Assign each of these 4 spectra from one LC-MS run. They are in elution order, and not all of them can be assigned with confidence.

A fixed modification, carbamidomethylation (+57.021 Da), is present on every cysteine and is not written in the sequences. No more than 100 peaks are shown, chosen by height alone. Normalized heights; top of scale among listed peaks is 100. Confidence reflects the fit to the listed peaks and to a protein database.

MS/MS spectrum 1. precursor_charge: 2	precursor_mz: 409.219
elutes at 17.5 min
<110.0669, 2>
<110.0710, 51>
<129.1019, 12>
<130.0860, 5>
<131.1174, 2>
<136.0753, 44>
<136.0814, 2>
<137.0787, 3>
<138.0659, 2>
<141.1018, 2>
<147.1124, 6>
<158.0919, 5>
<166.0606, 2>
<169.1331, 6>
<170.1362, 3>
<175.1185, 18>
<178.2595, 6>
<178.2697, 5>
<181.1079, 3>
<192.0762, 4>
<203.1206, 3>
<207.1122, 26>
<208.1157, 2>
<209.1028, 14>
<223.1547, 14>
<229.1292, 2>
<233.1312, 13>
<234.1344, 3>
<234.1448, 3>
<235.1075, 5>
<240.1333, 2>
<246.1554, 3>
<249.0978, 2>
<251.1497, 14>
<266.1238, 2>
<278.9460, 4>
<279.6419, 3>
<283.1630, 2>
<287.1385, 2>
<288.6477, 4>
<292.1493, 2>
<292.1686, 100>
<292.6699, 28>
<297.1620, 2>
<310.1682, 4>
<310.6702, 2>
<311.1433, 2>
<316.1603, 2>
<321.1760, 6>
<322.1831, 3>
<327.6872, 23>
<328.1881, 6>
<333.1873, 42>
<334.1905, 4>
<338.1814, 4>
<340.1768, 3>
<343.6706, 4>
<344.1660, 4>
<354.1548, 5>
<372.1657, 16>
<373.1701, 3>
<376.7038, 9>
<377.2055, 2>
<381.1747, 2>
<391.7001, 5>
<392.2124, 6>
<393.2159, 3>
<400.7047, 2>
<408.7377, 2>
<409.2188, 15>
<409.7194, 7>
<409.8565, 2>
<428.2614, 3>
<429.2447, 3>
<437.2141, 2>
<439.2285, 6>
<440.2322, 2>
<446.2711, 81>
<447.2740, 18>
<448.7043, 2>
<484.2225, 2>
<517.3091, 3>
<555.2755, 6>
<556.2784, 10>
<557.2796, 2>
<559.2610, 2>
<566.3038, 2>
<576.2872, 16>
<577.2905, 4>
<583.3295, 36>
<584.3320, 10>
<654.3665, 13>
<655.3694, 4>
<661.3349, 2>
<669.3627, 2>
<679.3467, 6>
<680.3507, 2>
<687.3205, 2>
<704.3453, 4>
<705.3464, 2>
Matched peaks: 175.12 y(1) +R, 246.16 y(2) +A, 333.19 y(3) +S, 446.27 y(4) +L, 583.33 y(5) +H, 292.17 y(5)(2+), 654.37 y(6) +A, 327.69 y(6)(2+), 235.11 b(2) +YA, 372.17 b(3) +H, 158.09 y(1)-17, 229.13 y(2)-17, 316.16 y(3)-17, 428.26 y(4)-18, 429.24 y(4)-17, 566.30 y(5)-17, 283.16 y(5)-18(2+), 354.15 b(3)-18, 207.11 a(2), 400.70 parent-17(2+), 409.22 parent(2+), 181.11 AH-28 internal, 209.10 AH internal, 223.15 HL-28 internal, 251.15 HL internal, 338.18 HLS internal, 110.07 imm. H, 136.08 imm. Y, 137.08 imm. Y+i, 208.12 a(2)+i, 292.67 y(5)(2+)+i, 328.19 y(6)(2+)+i, 334.19 y(3)+i, 373.17 b(3)+i, 409.72 parent(2+)+i, 447.27 y(4)+i, 584.33 y(5)+i, 655.37 y(6)+i
Match: YAHLSAR (highly likely)
Backbone bonds with an ion: 6 of 6
Neutral mass: 816.423 Da
Order not shown by the fragments: none

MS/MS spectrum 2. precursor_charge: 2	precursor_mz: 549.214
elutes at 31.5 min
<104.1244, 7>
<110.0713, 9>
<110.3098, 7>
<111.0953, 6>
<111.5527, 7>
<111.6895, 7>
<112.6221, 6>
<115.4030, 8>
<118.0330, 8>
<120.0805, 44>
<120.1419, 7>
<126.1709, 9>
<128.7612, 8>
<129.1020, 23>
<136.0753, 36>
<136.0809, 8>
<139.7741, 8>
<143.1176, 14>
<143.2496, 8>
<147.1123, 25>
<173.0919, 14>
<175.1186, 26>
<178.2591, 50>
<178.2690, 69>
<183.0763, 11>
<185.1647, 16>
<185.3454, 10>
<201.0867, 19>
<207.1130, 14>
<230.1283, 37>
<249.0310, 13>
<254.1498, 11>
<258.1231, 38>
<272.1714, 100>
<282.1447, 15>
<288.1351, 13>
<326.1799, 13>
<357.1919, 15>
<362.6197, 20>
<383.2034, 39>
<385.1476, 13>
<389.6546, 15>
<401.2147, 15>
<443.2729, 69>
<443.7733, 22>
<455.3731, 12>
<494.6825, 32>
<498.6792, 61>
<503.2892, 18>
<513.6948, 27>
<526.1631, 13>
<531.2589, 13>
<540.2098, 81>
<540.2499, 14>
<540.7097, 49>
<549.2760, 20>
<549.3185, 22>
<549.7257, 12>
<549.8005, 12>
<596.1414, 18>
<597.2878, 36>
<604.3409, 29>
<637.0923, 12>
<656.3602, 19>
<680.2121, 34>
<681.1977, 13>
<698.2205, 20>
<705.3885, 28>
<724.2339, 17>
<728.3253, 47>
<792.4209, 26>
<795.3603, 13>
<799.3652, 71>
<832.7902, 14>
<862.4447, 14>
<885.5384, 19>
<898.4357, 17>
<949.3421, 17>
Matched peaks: no ion series assigned
Match: no reliable match
Neutral mass: 1096.413 Da

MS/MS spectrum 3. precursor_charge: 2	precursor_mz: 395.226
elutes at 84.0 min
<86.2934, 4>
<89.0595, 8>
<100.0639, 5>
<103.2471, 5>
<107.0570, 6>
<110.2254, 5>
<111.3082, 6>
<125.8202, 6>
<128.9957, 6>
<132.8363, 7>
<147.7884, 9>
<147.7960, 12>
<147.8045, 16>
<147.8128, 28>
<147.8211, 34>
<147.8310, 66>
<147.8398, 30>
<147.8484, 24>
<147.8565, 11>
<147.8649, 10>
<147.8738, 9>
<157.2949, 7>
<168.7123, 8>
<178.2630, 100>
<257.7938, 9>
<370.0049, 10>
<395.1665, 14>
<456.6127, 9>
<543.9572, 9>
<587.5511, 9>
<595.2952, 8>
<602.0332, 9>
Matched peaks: no ion series assigned
Match: not identified
Neutral mass: 788.437 Da

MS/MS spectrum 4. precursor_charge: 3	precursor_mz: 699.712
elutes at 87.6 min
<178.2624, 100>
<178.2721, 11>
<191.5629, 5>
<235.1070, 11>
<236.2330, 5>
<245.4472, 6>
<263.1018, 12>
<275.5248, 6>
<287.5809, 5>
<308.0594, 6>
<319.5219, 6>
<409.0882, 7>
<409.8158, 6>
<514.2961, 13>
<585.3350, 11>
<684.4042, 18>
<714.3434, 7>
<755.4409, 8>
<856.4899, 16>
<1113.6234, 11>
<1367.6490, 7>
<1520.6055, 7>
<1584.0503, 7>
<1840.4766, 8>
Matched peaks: no ion series assigned
Match: no peptide assigned
Neutral mass: 2096.114 Da

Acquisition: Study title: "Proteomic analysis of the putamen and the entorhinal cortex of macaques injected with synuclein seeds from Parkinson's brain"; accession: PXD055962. Putamen and entorhinal cortex patches lysed in RIPA; 5 µg protein short SDS-PAGE, in-gel trypsin digestion, peptide extraction; label-free LC-MS/MS on Orbitrap Fusion Lumos. Recorded for this sample: organism: Papio (baboon). The protease used was trypsin. The instrument was Orbitrap Fusion Lumos, and the fragmentation method was HCD.